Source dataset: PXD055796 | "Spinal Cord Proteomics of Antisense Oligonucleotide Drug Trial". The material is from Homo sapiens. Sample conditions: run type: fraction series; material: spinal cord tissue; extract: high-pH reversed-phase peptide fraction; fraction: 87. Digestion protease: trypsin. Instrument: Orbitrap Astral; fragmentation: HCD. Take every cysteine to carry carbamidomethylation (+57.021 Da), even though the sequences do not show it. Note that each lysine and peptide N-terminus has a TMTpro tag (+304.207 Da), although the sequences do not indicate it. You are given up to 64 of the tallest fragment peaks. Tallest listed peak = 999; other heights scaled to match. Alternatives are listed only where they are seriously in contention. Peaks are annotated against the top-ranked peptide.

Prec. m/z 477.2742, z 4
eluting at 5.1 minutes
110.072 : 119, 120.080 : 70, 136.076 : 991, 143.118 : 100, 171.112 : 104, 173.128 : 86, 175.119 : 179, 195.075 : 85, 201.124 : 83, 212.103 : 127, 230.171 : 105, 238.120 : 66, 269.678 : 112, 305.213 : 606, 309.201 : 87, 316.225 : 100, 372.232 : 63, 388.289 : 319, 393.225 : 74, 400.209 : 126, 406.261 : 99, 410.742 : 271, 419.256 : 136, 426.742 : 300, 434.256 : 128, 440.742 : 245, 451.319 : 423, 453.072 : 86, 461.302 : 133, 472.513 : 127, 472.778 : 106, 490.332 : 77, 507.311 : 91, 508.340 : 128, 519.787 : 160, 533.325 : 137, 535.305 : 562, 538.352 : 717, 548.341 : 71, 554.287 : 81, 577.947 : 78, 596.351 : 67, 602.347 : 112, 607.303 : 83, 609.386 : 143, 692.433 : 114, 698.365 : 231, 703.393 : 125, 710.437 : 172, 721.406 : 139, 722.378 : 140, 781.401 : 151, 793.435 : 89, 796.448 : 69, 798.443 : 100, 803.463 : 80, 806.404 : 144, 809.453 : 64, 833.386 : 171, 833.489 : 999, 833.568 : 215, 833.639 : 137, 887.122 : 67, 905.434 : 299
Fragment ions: 136.08 -> Imm-Y, 538.35 -> y2, 305.21 -> cleaved tag, 535.31 -> b2, 451.32 -> y1, 410.74 -> y5-18^2+, 698.37 -> b3, 710.44 -> y4, 781.40 -> b4-18, 609.39 -> y3, 692.43 -> y4-18, 269.68 -> y2^2+, 472.78 -> p-18^4+, 406.26 -> b1, 507.31 -> a2, 596.35 -> y9-17^2+
Suggested sequence: TEYTVAVQTASK (near certain, 99%)
Mods: only the fixed ones | Monoisotopic mass: 1905.0704 Da | Backbone bonds with an ion: 7 of 11 | Organism: Homo sapiens | Precursor neutral mass: 1905.068 Da | Order not fixed by the main ion series: T4-Q8